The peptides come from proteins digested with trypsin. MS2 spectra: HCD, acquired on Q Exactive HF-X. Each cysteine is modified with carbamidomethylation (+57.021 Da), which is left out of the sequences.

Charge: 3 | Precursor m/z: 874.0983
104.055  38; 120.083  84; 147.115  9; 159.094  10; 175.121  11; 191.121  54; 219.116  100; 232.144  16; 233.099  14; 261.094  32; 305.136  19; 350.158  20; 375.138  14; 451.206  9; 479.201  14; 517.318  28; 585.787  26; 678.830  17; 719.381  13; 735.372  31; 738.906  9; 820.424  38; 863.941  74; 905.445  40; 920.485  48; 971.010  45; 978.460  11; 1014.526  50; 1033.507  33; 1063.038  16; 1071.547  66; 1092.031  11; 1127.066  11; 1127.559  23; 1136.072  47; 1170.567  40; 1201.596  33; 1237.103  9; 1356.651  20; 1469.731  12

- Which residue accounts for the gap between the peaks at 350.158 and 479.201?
  The two peaks differ by 129.043; this matches glutamate (E), residue mass 129.043.

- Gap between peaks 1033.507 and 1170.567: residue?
  The residue mass of histidine (H) is 137.059, which matches the gap of 137.060.

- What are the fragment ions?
  y1 +R (175.12), y2 +G (232.14), y5 +SVV (517.32), y7 +SD (719.38), y9 +GE (905.45), y10 +Q (1033.51), y11 +H (1170.57), y11^2+ (585.79), y12 +W (1356.65), y12^2+ (678.83), y13 +L (1469.73), y13^2+ (735.37), y15^2+ +GI (820.42), y16^2+ +S (863.94), y17^2+ +L (920.49), y18^2+ +T (971.01), y19^2+ +S (1014.53), y20^2+ +N (1071.55), y21^2+ +E (1136.07), y22^2+ +M (1201.60), y23^2+ +A (1237.10), b2 +FA (219.12), b3 +M (350.16), b4 +E (479.20), y20-NH3^2+ (1063.04), y21-H2O^2+ (1127.07), y21-NH3^2+ (1127.56), a2 (191.12), a4 (451.21), int ME-CO (233.10), int ME (261.09), int MEN (375.14), imm(M) (104.06), imm(F) (120.08), imm(W) (159.09)

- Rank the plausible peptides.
  * FAMENSTLSGILWHQGESDSVVGR, near certain, 99%

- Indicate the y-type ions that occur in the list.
  y1, y2, y5, y7, y9, y10, y11, y12, y13, y15, y16, y17, y18, y19, y20, y21, y22 and y23.

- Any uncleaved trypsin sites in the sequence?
  No, none.